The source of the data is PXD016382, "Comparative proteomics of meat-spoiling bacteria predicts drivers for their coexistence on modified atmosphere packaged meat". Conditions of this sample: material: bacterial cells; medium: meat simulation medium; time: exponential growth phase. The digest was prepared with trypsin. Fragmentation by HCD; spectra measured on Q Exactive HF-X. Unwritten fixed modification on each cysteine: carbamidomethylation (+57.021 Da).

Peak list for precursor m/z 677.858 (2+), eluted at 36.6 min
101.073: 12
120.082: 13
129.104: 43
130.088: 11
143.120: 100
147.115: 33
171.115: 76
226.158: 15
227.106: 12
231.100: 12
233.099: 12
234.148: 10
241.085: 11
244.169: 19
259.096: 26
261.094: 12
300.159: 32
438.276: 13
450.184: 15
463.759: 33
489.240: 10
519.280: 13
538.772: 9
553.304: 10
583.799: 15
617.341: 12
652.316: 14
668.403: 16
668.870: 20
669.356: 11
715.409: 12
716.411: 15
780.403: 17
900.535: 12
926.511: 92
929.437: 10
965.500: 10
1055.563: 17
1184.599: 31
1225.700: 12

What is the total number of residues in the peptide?
11 residues.

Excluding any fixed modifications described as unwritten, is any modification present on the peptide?
Modifications to report: none.

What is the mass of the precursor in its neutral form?
Neutral mass: 1353.701 Da; formula: (m/z − 1.00728) × 2.

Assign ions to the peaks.
129.104 (y1-H2O+), 130.088 (y1-NH3+), 143.120 (a2+), 147.115 (y1+), 171.115 (b2+), 227.106 (internal EP), 231.100 (internal EE-CO), 241.085 (internal EE-H2O), 259.096 (internal EE), 300.159 (b3+), 438.276 (y3+), 463.759 (y7++), 489.240 (internal PYLD), 519.280 (y8-H2O++), 553.304 (y4+), 583.799 (y9-H2O++), 617.341 (internal PYLDK), 780.403 (internal PYLDKY), 926.511 (y7+), 1055.563 (y8+), 1184.599 (y9+)

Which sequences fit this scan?
AVEEPYLDKYK
Reliability: near certain